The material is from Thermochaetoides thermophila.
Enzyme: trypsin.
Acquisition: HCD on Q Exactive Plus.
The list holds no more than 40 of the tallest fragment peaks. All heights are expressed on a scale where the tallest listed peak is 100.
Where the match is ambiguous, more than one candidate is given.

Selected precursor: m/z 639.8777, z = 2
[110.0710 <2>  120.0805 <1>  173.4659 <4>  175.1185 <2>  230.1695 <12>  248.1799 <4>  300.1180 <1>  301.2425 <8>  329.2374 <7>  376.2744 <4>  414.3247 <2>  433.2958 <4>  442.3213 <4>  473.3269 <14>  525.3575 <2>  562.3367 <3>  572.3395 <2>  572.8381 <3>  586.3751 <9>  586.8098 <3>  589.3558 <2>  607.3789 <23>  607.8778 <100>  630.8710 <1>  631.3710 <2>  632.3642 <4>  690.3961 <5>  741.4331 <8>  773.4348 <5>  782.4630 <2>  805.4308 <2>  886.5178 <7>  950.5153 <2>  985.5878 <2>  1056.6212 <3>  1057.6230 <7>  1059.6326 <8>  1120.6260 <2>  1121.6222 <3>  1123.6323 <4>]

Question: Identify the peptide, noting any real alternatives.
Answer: (tmt)-VLM(ox)GAEGK(tmt), near certain, 99%

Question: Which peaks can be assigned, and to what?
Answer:
376.2744  y1
433.2958  y2
562.3367  y3
690.3961  y5
950.5153  y7
329.2374  b1
442.3213  b2
589.3558  b3
773.4348  y6-CH4SO
886.5178  y7-CH4SO
525.3575  b3-CH4SO
782.4630  b6-CH4SO
301.2425  a1
414.3247  a2
607.8778  p-CH4SO 2+
630.8710  p-H2O 2+
230.1695  tag ion
631.3710  p-H2O 2+ iso1

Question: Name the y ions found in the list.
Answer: y1, y2, y3, y5 and y7.

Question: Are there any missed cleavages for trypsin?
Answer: It has none.

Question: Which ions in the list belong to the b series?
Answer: b1, b2 and b3.

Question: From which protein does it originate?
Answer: Small ribosomal subunit protein uS11m (CTHT_0056440, G0SC97, Chaetomium thermophilum), residues 210 to 217.